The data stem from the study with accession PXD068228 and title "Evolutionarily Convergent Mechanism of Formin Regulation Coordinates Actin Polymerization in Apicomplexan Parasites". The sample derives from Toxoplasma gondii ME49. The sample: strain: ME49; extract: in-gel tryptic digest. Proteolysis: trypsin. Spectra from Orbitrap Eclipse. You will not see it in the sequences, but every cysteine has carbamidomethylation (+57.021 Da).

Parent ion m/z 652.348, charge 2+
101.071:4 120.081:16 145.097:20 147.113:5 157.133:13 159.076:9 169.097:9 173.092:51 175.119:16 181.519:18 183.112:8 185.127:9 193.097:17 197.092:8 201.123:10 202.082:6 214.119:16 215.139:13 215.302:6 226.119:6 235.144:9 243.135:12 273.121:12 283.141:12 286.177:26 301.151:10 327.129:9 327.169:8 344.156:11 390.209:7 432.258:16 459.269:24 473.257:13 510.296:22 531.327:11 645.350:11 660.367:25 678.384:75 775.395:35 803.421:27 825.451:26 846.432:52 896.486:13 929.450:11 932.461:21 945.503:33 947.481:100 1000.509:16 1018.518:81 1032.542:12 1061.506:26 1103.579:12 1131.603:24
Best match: TALATADEVGLSR
Chance of being right: 99%
Modified residues: none; Monoisotopic mass: 1302.6779 Da; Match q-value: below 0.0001; Taxon: Toxoplasma gondii; Order not shown by the fragments: T1-A2, L11-S12
Peak annotations: y1+ 175.12, y4+ 432.26, y5+ 531.33, y6+ 660.37, y7+ 775.40, y8+ 846.43, y9+ 947.48, y10+ 1018.52, y11+ 1131.60, b2+ 173.09, b3+ 286.18, b10+ 929.45, y10-H2O+ 1000.51, a2+ 145.10, internal AL-CO 157.13, internal LS-H2O 183.11, internal AL 185.13, internal LS 201.12